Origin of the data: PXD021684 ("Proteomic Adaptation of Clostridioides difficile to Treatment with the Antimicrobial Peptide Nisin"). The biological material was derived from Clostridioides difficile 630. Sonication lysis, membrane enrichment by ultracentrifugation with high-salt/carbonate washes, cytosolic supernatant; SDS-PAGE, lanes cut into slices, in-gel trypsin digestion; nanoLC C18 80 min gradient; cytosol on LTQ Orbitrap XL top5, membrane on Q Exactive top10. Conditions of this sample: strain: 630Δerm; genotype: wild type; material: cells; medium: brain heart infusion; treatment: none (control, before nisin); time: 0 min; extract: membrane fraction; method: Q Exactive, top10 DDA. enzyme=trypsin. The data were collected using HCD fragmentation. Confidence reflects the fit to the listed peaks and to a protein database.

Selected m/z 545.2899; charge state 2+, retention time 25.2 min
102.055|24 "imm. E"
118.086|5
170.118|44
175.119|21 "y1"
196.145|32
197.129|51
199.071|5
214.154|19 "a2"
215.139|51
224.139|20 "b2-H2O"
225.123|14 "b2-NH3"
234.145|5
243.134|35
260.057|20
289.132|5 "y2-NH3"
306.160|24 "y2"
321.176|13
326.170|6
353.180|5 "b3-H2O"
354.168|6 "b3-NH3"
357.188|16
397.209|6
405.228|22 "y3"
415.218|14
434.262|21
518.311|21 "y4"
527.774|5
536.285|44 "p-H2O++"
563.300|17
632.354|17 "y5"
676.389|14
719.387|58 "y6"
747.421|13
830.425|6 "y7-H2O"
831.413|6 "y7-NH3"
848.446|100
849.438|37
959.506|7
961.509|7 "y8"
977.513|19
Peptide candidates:
* QLESNLVMR (0.99)
PTMs: none | Theoretical neutral mass: 1088.5648 Da | Mass error: +0.4 ppm | Matched intensity: 37% | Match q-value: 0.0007 | Organism: Clostridioides difficile | Observed mass: 1088.565 Da | Stretches of unproven order: L2-E3
Likely co-fragmented peptide: IETAIELSSK/2 at m/z 545.80, with 234.145 = y2 | 243.134 = b2 | 321.176 = y3 | 415.218 = b4 | 434.262 = y4 | 563.300 = y5 | 676.389 = y6 | 747.421 = y7 | 977.513 = y9